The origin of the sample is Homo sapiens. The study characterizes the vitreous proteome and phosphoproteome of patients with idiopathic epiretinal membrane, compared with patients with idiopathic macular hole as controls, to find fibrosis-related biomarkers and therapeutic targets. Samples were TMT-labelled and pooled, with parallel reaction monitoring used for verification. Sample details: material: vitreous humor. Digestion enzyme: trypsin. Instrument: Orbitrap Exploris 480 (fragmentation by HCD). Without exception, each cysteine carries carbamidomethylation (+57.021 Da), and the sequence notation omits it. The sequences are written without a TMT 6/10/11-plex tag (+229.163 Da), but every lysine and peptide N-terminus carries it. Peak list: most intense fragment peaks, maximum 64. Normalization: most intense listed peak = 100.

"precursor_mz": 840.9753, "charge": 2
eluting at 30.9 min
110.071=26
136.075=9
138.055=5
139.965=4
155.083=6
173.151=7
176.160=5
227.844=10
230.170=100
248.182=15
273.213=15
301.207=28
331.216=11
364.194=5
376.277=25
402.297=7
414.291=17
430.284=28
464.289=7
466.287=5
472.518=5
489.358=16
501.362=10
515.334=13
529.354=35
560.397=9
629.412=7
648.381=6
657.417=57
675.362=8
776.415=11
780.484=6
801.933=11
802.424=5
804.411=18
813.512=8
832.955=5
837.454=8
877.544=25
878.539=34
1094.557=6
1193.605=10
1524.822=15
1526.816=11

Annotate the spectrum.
{"376.28": "y1", "489.36": "y2", "560.40": "y3", "780.48": "y5", "877.54": "y6", "301.21": "b1", "414.29": "b2", "515.33": "b3", "675.36": "b4", "804.41": "b5", "273.21": "a1", "776.42": "a5", "136.08": "Y immonium", "230.17": "whole tag"}

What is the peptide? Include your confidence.
ALTCEPGYALK
P(correct): 99%
Runners-up: none

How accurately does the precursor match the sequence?
Theoretical m/z 840.9734; mass error +2.3 ppm.

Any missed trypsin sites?
Zero.